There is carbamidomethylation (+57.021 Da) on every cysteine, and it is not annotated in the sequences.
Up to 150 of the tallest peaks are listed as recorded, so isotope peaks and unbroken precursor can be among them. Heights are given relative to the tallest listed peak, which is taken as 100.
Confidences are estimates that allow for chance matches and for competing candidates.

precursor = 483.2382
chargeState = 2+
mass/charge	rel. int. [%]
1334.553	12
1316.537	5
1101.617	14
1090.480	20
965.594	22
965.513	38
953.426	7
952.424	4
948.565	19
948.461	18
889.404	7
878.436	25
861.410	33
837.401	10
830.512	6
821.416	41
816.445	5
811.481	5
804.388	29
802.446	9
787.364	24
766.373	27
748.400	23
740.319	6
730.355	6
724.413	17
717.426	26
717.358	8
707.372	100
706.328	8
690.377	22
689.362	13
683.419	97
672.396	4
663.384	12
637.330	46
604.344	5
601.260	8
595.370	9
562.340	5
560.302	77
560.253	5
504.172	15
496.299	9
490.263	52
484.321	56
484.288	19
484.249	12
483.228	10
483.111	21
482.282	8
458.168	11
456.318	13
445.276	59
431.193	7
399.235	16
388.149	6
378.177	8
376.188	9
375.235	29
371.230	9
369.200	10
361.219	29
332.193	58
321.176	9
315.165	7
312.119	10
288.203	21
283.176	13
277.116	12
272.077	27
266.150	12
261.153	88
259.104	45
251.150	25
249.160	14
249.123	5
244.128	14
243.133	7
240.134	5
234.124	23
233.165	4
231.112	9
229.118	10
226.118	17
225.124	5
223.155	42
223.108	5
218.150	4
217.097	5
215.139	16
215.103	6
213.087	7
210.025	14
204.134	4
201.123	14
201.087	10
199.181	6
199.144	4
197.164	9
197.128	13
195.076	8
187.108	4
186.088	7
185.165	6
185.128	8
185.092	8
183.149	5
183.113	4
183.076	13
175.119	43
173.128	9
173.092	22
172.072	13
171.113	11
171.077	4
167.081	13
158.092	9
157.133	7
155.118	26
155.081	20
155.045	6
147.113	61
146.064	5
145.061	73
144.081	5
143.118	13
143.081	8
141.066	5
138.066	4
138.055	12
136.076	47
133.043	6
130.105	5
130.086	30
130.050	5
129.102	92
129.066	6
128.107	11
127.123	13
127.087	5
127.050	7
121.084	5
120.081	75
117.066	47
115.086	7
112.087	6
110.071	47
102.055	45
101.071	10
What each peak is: {"707.372": "y6", "129.102": "y1-H2O", "261.153": "y2", "560.302": "y5", "120.081": "imm(F)", "145.061": "b2", "147.113": "y1", "445.276": "y4", "332.193": "y3", "117.066": "a2", "259.104": "b3", "821.416": "y7", "861.410": "y8-NH3", "130.086": "y1-NH3", "804.388": "y7-NH3", "878.436": "y8", "504.172": "b5-NH3", "244.128": "y2-NH3", "689.362": "y6-H2O", "376.188": "internal-FDL", "231.112": "a3", "315.165": "y3-NH3", "127.050": "b2-H2O", "130.105": "y1-H2O 13C", "121.084": "imm(F) 13C", "146.064": "b2 13C"}
Putative IDs:
- SGNFDLANK (99%)
Modified residues: none
Bonds covered: 8 of 8
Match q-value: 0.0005
Observed mass: 964.462 Da
Residues the ladder does not order: none

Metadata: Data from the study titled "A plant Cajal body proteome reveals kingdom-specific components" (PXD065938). Organism(s): Nicotiana benthamiana. Sample conditions: material: leaf nuclear fractions and isolated Cajal bodies; extract: fluorescence-activated sorted nuclei and particles, crosslink reversed; method: label-free, Orbitrap Exploris 480, top20 HCD; pooled peak list. The digest was prepared with trypsin. Fragment peaks have been charge-reduced to 1+ wherever their charge could be determined.